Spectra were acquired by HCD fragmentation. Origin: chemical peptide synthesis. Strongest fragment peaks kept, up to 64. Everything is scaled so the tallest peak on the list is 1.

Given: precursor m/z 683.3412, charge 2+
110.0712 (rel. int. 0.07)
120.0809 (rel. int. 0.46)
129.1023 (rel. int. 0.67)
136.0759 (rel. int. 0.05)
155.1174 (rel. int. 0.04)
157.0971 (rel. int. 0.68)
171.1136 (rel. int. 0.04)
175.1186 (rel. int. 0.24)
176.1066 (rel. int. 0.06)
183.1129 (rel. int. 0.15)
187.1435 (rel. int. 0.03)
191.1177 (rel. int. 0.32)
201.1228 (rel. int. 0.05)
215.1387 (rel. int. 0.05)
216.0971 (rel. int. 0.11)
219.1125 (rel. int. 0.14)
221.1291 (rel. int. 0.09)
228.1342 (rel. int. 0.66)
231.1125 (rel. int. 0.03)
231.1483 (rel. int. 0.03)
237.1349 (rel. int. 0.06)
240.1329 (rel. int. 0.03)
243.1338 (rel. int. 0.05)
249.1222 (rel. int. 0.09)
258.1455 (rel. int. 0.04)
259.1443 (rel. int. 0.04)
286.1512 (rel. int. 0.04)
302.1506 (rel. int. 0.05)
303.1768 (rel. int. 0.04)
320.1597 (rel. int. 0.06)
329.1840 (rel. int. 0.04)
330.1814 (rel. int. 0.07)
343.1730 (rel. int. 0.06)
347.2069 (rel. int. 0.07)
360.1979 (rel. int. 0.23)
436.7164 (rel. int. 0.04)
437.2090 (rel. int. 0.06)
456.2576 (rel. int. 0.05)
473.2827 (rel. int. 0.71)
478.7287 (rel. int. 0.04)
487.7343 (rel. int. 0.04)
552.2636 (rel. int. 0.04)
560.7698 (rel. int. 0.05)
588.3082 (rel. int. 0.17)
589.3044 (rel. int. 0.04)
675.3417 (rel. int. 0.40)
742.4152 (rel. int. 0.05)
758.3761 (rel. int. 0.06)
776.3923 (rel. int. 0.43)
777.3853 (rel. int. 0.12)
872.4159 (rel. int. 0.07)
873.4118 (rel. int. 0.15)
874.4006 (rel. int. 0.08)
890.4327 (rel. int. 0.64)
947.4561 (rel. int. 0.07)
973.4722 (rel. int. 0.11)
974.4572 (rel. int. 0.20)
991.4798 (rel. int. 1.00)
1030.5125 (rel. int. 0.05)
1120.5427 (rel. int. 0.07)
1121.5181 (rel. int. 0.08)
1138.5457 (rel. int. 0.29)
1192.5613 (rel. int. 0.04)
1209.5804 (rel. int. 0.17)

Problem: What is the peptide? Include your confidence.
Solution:
1. GVAFTNTSDLGQR | 0.99

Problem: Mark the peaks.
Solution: y1 at 175.1186, y2 at 303.1768, y3 at 360.1979, y4 at 473.2827, y5 at 588.3082, y6 at 675.3417, y7 at 776.3923, y8 at 890.4327, y9 at 991.4798, y10 at 1138.5457, y11 at 1209.5804, b2 at 157.0971, b3 at 228.1342, y2-NH3 at 286.1512, y3-NH3 at 343.1730, y4-NH3 at 456.2576, y7-H2O at 758.3761, y8-H2O at 872.4159, y8-NH3 at 873.4118, y8-H2O++ at 436.7164, y8-NH3++ at 437.2090, y9-H2O at 973.4722, y9-NH3 at 974.4572, y9-NH3++ at 487.7343, y10-H2O at 1120.5427, y10-NH3 at 1121.5181, y10-H2O++ at 560.7698, y11-NH3 at 1192.5613, a2 at 129.1023, VA internal at 171.1136, AF-CO internal at 191.1177, TN internal at 216.0971, AF internal at 219.1125, FT-CO internal at 221.1291, FT-H2O internal at 231.1125, FT internal at 249.1222, AFT-H2O internal at 302.1506, AFT internal at 320.1597, immonium F at 120.0809

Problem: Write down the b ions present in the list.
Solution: b2 and b3.

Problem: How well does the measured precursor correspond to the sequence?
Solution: With a calculated m/z of 683.3415, the error comes to -0.4 ppm.

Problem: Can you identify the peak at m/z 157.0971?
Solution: The peak at m/z 157.0971 is the ion b2, which here means the first 2 residues (GV), charge 1+.

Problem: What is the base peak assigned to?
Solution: The peak at m/z 991.4798 belongs to y9, i.e. the last 9 residues (TNTSDLGQR), charge 1+.